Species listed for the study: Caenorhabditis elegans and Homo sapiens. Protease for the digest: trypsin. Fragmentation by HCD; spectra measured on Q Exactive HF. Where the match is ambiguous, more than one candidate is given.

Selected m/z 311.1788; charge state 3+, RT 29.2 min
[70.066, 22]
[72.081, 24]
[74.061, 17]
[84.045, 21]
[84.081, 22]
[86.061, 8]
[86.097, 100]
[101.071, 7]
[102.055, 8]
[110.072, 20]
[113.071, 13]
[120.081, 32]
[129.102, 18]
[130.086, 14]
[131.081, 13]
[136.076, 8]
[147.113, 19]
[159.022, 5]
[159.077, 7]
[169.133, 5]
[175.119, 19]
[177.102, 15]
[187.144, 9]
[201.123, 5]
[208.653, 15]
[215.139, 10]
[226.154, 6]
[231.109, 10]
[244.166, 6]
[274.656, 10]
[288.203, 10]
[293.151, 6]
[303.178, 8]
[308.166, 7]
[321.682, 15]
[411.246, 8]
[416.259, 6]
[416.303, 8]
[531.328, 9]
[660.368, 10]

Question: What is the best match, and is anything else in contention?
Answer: {"GTIEDLRK": "98%"}

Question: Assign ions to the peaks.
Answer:
| m/z | ion |
|---|---|
| 74.06 | y1^2 |
| 84.05 | imm(E-H2O) |
| 84.08 | imm(K-NH3) |
| 86.10 | imm(L/I) |
| 102.06 | imm(E) |
| 129.10 | y1-H2O |
| 130.09 | y1-NH3 |
| 131.08 | a2 |
| 147.11 | y1 |
| 159.08 | b2 |
| 187.14 | internal-TI-CO |
| 208.65 | y3^2 |
| 215.14 | internal-TI |
| 244.17 | a3 |
| 321.68 | y5-H2O^2 |
| 416.30 | y3 |
| 531.33 | y4 |
| 660.37 | y5 |

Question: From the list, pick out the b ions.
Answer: b2.

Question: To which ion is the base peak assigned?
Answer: That peak, m/z 86.097, is imm(L/I): the immonium ion of leucine or isoleucine.